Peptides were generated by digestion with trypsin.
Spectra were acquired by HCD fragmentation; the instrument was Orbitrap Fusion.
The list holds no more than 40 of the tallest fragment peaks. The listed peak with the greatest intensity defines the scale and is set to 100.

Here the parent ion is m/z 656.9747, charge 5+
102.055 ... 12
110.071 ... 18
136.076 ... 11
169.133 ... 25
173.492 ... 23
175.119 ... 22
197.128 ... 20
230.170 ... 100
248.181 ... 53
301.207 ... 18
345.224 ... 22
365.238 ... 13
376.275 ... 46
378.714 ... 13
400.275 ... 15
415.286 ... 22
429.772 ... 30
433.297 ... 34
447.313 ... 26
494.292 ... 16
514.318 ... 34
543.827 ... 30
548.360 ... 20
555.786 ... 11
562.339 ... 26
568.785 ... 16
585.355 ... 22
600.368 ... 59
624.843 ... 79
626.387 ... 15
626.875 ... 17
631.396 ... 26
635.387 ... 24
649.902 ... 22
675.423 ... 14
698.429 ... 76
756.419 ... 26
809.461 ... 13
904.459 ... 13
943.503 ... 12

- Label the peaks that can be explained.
    102.06 imm(E)
  169.13 internal-PV-CO
  197.13 internal-PV
  230.17 whole tag
  301.21 b1
  376.28 y1
  400.28 b2
  415.29 internal-GK[+229.1629]
  429.77 y6++
  494.29 y7++
  514.32 b3
  543.83 y8++
  585.36 b4
  600.37 y9++
  626.39 b9-H2O++
  626.88 b9-NH3++
  631.40 y4
  635.39 b9++
  649.90 y10++
  698.43 y11++
  756.42 b6
  809.46 y19+++
  943.50 b15++

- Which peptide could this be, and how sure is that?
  {"[+229.1629]-AVNANGVGK[+229.1629]PSDTSEPVLVEARPGTK[+229.1629]": "very strong, 99%"}

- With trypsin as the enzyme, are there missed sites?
  No.

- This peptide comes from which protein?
  Myomesin 2 (MYOM2, A0A8D1E6J6), residues 911 to 936; the same sequence is also encoded elsewhere (other genes: 1).

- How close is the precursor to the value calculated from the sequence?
  Against the calculated m/z of 656.9752, the error is -0.7 ppm.

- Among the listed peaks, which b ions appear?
  b1, b2, b3, b4, b6, b9 and b15.